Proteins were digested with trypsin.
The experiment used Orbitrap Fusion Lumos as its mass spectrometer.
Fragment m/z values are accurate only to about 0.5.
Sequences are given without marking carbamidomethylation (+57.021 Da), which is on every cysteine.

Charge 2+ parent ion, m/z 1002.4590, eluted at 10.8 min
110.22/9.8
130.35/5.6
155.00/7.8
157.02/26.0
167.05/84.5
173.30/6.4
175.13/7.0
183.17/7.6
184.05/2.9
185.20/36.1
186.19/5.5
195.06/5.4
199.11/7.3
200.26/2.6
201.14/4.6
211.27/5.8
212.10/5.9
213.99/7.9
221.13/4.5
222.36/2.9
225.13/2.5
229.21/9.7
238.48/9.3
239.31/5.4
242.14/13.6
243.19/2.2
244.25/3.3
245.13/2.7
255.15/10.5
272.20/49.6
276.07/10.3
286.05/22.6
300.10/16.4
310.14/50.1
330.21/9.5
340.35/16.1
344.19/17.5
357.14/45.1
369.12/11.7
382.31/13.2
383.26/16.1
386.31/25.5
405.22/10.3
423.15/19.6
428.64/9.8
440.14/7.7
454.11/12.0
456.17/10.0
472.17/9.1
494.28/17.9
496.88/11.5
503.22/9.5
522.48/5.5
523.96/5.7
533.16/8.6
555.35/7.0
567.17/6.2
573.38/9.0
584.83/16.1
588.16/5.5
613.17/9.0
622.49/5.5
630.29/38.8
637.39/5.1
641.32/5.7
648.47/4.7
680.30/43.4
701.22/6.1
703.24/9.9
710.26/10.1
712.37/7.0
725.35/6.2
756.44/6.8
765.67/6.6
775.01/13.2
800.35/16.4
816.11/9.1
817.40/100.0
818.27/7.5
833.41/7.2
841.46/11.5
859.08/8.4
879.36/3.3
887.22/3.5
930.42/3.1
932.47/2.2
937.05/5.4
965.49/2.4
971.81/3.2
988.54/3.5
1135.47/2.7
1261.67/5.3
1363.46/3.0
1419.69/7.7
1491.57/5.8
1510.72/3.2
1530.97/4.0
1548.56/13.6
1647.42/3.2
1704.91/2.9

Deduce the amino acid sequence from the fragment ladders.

Neutral mass 2002.903 Da (precursor m/z 1002.4590, 2+).

Series: y; read from: C-terminus; start: water plus a proton (19.018):
y1 175.13: +156.11 = R
y2 272.20: +97.07 = P
y3 386.31: +114.11 = N
y4 533.16: +146.85 = F
y5 680.30: +147.14 = F
y6 817.40: +137.10 = H
y7 932.47: +115.07 = D
y? 1261.67: +329.20 = a gap, not read here
y? 1419.69: +158.02 = a gap that could be A + S, or G + T
y? 1548.56: +128.87 = E
Remaining mass between the last y ion and MH+: 455.35 = a gap, not read here

For the b series, read from the N-terminus and start from a proton (1.007):
b2 185.20: +184.19 = a gap that could be A + L/I, or P + S
b3 242.14: +56.94 = G
b4 357.14: +115.00 = D
b5 456.17: +99.03 = V

These singly charged ions give only part of the sequence: {184.19}GDVE{158.02}{329.20}DHFFNPR.

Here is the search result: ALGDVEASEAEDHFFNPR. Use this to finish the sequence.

AL weighs 184.121, for the gap of 184.19.
AS weighs 158.069, for the gap of 158.02.
EAE weighs 329.122, for the gap of 329.20.
Its calculated mass is 2002.902 Da, and the precursor gives 2002.903.

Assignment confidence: almost certain
Annotated peaks:
110.22  Imm-H
157.02  a2 or y1-H2O
167.05  b2-H2O
175.13  y1
185.20  b2
225.13  b3-NH3
242.14  b3
255.15  y2-NH3
272.20  y2
357.14  b4
369.12  y3-NH3
386.31  y3
456.17  b5
533.16  y4
567.17  b6-H2O
680.30  y5
710.26  y12++
725.35  b8-H2O
775.01  y13++
800.35  y6-NH3
817.40  y6
818.27  y6 iso1
932.47  y7
1261.67  y10
1419.69  y12
1548.56  y13